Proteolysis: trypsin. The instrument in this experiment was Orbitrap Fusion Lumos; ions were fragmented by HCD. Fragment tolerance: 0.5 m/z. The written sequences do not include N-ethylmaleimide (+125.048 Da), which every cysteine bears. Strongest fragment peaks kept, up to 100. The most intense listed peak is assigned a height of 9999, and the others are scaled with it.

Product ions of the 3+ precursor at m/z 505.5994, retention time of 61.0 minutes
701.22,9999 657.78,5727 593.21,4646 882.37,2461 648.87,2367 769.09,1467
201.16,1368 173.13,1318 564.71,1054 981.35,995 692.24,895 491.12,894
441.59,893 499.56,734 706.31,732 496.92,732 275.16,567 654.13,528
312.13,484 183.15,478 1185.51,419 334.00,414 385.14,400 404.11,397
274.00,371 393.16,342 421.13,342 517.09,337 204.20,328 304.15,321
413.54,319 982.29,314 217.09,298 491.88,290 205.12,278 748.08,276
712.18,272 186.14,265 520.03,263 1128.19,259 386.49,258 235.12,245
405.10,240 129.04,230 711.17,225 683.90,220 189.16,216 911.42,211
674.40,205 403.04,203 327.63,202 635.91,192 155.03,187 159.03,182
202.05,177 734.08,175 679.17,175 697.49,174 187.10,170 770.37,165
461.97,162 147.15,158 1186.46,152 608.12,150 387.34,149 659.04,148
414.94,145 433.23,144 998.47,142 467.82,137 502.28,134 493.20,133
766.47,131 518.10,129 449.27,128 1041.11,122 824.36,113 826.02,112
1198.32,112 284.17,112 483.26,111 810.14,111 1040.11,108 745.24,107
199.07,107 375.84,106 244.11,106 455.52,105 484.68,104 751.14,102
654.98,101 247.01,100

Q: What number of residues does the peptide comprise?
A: 14 residues in total.

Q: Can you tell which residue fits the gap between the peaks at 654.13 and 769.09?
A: The gap amounts to 114.96; the matching residue is aspartate (D) at residue mass 115.03.

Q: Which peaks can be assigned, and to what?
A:
204.20  y(2)
275.16  y(3)
404.11  y(4)
654.13  y(6)
769.09  y(7)
385.14  y(7)++
882.37  y(8)
441.59  y(8)++
981.35  y(9)
564.71  y(10)++
1185.51  y(11)
593.21  y(11)++
657.78  y(12)++
701.22  y(13)++
201.16  b(2)
129.04  y(1)-H2O
648.87  y(12)-H2O++
692.24  y(13)-H2O++
312.13  b(3)-H2O
173.13  a(2)
491.12  y(9)++ or b(9)-H2O++
654.98  y(6) 13C
982.29  y(9) 13C
1186.46  y(11) 13C

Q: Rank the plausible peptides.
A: {"LSEGFVLDHIEAGK": "high"}

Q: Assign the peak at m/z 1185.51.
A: m/z: 1185.51 | Ion: y(11) | Description: the last 11 residues (GFVLDHIEAGK), charge 1+

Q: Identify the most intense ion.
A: m/z 701.22, ion y(13)++, the last 13 residues (SEGFVLDHIEAGK), charge 2+.

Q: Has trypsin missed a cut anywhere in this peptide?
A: It has none.